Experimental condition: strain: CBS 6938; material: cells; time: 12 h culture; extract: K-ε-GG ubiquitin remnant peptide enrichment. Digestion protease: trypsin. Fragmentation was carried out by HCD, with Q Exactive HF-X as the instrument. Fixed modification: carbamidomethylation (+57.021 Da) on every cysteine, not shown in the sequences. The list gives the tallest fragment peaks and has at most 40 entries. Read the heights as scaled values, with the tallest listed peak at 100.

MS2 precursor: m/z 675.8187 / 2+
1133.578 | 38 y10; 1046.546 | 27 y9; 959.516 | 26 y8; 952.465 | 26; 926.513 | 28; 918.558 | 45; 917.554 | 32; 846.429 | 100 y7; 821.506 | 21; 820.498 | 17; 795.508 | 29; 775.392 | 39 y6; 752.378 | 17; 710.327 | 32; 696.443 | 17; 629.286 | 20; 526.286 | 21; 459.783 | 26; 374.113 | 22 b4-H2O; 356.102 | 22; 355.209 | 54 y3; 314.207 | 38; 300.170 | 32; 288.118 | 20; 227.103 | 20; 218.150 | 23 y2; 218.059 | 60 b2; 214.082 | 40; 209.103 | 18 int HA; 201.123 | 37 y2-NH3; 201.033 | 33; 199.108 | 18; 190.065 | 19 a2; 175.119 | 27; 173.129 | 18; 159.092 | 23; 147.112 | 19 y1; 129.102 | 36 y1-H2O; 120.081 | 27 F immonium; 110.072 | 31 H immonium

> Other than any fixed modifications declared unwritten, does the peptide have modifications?
Negative.

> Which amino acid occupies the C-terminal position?
Lysine (K).

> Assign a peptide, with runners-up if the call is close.
GCSSIACFLHAK (secure)